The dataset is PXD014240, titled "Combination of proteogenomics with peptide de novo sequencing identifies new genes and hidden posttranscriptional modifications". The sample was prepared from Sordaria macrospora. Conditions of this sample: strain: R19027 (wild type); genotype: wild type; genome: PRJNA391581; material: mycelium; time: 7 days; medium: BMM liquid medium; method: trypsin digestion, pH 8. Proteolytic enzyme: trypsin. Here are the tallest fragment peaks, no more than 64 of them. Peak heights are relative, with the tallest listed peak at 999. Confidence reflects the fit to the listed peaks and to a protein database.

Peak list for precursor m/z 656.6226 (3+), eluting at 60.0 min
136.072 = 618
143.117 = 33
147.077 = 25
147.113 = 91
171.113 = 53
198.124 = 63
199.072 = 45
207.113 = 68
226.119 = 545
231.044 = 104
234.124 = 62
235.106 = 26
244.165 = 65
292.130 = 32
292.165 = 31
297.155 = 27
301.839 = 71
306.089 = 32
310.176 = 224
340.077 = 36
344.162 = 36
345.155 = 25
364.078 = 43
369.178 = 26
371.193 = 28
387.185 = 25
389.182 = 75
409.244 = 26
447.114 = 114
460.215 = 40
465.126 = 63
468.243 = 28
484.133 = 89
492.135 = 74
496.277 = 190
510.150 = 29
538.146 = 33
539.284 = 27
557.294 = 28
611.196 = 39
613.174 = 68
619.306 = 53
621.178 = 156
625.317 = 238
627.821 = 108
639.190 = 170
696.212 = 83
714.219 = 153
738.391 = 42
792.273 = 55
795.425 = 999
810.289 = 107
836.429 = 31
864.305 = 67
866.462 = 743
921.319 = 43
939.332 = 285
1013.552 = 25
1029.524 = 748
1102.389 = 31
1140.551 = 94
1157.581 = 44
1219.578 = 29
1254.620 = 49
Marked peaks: 147.113 [y1], 310.176 [y2], 409.244 [y3], 496.277 [y4], 625.317 [y5], 795.425 [y7], 866.462 [y8], 1029.524 [y9], 1157.581 [y10], 627.821 [y11++], 613.174 [b3], 714.219 [b4], 939.332 [b6], 1102.389 [b7], 292.165 [y2-H2O], 147.077 [y2-NH3++], 1140.551 [y10-NH3], 619.306 [y11-NH3++], 696.212 [b4-H2O], 921.319 [b6-H2O], 143.117 [int(GL-CO)], 171.113 [int(GL)], 198.124 [int(PQ-CO)], 207.113 [int(YA-CO)], 226.119 [int(PQ)], 235.106 [int(YA)], 292.130 [int(QY)], 371.193 [int(AGLE)], 387.185 [int(GLES)], 389.182 [int(PQY)], 460.215 [int(PQYA)]
What it could be: {"C[Glutathione]GFTPQYAGLESVYK": "fairly high"}
Mods: glutathionylation on C1
Intensity explained: 68%
Backbone bonds with an ion: 11 of 14
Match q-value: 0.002
Protein's organism: Sordaria macrospora
Neutral mass: 1966.846 Da
Residues whose order the peaks leave open: C1-F3, G9-L10